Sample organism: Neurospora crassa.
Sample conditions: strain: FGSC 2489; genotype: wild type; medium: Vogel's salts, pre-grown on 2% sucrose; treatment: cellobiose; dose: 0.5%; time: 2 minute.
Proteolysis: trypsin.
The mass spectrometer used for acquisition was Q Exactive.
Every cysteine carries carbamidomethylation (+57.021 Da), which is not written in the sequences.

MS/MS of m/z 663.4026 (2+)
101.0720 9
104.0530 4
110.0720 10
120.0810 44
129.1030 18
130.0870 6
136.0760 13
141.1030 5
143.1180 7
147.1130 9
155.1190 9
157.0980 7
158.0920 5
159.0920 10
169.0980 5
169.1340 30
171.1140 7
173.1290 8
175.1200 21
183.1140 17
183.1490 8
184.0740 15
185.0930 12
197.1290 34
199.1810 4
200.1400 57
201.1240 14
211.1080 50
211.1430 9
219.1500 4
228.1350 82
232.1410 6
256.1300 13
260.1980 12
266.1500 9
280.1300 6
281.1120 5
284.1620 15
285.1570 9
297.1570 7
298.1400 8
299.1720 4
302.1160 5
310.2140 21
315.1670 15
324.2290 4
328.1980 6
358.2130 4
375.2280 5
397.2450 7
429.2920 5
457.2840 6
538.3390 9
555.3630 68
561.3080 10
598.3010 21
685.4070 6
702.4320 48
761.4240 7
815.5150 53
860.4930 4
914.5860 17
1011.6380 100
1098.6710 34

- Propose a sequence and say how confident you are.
    NLSPVLFPILGR	near certain, 99%

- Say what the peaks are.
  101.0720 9 ?
104.0530 4 ?
110.0720 10 ?
120.0810 44 immonium F
129.1030 18 ?
130.0870 6 ?
136.0760 13 ?
141.1030 5 ?
143.1180 7 int LG-CO
147.1130 9 ?
155.1190 9 ?
157.0980 7 int SP-CO
158.0920 5 y(1)-NH3
159.0920 10 ?
169.0980 5 ?
169.1340 30 int PV-CO
171.1140 7 int LG
173.1290 8 int LS-CO
175.1200 21 y(1)
183.1140 17 int LS-H2O
183.1490 8 int PI-CO
184.0740 15 ?
185.0930 12 int SP
197.1290 34 int PV
199.1810 4 ?
200.1400 57 a(2)
201.1240 14 int LS
211.1080 50 b(2)-NH3
211.1430 9 int PI
219.1500 4 ?
228.1350 82 b(2)
232.1410 6 y(2)
256.1300 13 ?
260.1980 12 ?
266.1500 9 int SPV-H2O
280.1300 6 ?
281.1120 5 ?
284.1620 15 int SPV
285.1570 9 ?
297.1570 7 b(3)-H2O
298.1400 8 b(3)-NH3
299.1720 4 ?
302.1160 5 ?
310.2140 21 int PVL
315.1670 15 b(3)
324.2290 4 int PIL
328.1980 6 y(3)-NH3
358.2130 4 int LFP
375.2280 5 ?
397.2450 7 int LSPV
429.2920 5 ?
457.2840 6 int PVLF
538.3390 9 y(5)-NH3
555.3630 68 y(5)
561.3080 10 ?
598.3010 21 ?
685.4070 6 y(6)-NH3
702.4320 48 y(6)
761.4240 7 ?
815.5150 53 y(7)
860.4930 4 ?
914.5860 17 y(8)
1011.6380 100 y(9)
1098.6710 34 y(10)

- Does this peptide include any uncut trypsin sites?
  None present.

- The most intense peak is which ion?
  m/z 1011.6380: y(9), the last 9 residues (PVLFPILGR), charge 1+.

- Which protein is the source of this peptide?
  Dimethylaniline monooxygenase (NCU10387, A7UX00), residues 218 to 229.